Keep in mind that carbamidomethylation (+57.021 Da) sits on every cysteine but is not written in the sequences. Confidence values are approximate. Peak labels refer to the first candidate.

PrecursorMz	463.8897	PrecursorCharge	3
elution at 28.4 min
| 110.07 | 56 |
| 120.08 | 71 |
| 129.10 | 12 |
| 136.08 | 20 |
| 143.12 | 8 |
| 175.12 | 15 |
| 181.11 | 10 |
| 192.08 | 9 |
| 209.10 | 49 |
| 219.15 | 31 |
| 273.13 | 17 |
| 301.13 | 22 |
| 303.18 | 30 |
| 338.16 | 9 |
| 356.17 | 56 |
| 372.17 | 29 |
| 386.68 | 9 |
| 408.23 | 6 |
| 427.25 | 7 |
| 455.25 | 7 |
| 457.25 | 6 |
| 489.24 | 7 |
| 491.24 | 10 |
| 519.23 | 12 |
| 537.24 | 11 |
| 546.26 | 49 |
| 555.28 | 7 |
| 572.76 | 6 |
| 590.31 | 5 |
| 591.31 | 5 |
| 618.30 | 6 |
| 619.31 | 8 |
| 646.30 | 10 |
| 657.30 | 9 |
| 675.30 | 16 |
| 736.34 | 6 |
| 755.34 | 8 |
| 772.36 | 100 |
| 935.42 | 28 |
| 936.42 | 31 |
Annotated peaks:
- y1 +R, 175.12
- y2 +Q, 303.18
- y4 +GE, 489.24
- y5 +G, 546.26
- y6 +E, 675.30
- y6++, 338.16
- y7 +P, 772.36
- y7++, 386.68
- y8 +Y, 935.42
- b5, 618.30
- y6-H2O, 657.30
- a2, 219.15
- a5, 590.31
- AH-CO internal, 181.11
- AH internal, 209.10
- HY-CO internal, 273.13
- HY internal, 301.13
- FAH internal, 356.17
- AHY internal, 372.17
- FAHY internal, 519.23
- Imm-H, 110.07
- Imm-F, 120.08
- Imm-Y, 136.08
- y8 iso1, 936.42
Likeliest peptide: VFAHYPEGGEQR
Confidence: 99%
Modifications: none; Theoretical neutral mass: 1388.6473 Da; Mass error: -0.0 ppm; Matched intensity: 85%; Bond coverage: 7 of 11; Protein: Tryptophan 2,3-dioxygenase (kynA, A0A9R0P3N4); Location: 133-144; Protein's organism: Amycolatopsis mediterranei; Neutral mass: 1388.647 Da

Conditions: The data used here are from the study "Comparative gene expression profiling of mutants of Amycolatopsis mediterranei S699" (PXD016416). The sample was taken from Amycolatopsis mediterranei S699. The protein sample was treated with trypsin for digestion. Recorded on Q Exactive.